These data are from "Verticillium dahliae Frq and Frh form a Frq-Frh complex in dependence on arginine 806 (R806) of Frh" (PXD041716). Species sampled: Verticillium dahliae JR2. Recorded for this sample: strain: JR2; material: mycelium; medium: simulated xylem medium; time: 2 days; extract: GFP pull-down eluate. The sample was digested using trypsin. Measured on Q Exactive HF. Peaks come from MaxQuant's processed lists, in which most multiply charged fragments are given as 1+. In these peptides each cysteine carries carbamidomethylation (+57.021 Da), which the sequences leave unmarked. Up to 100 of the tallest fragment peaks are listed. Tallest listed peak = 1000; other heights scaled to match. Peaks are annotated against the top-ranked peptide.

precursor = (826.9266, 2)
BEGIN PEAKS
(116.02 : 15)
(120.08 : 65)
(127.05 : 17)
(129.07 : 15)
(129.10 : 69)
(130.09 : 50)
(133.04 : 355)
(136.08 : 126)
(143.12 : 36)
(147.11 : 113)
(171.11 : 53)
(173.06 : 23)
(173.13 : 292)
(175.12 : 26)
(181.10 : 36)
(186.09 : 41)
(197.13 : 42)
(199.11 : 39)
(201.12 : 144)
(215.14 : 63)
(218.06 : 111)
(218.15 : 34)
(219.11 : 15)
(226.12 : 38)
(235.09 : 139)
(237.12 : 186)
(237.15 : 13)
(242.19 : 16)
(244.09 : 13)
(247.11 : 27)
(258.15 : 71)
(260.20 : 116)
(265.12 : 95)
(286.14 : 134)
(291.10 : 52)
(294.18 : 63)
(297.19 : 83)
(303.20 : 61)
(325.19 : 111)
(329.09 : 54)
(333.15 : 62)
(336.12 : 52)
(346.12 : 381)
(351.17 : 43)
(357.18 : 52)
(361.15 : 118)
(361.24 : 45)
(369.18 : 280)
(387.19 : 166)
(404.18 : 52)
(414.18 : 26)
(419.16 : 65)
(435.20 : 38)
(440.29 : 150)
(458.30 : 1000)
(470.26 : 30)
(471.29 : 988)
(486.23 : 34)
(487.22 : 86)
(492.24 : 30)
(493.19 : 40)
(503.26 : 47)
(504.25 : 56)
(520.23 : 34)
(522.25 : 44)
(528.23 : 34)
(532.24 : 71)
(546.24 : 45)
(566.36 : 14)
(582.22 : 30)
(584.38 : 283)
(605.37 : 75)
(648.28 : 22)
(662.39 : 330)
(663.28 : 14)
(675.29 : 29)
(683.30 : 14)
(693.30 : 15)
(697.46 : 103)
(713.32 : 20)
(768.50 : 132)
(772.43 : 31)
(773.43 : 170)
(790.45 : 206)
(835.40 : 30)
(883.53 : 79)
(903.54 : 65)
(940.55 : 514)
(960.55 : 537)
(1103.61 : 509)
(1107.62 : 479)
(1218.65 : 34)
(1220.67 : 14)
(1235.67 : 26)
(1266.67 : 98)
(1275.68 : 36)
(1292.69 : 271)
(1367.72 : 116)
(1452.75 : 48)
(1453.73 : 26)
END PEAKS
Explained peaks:
- 147.11: y1
- 260.20: y2
- 361.24: y3
- 458.30: y4
- 605.37: y5
- 662.39: y6
- 790.45: y7
- 903.54: y8
- 960.55: y9
- 1107.62: y10
- 1235.67: y11
- 1292.69: y12
- 1452.75: y13
- 201.12: b2
- 361.15: b3
- 546.24: b5
- 693.30: b6
- 129.10: y1-H2O
- 130.09: y1-NH3
- 242.19: y2-H2O
- 440.29: y4-H2O
- 772.43: y7-H2O
- 773.43: y7-NH3
- 1218.65: y11-NH3
- 1275.68: y12-NH3
- 528.23: b5-H2O
- 675.29: b6-H2O
- 173.13: a2
- 333.15: a3
- 346.12: CGQ internal
- 493.19: CGQF internal
- 120.08: imm. F
- 133.04: imm. C(cam)
Call: SLCGQFGIQGFPTLK (confident)
Modifications: only the fixed ones | Theoretical neutral mass: 1651.8392 Da | Share of listed intensity explained: 47% | Bonds covered: 13 of 14 | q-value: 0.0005 | Order not fixed by the main ion series: S1-L2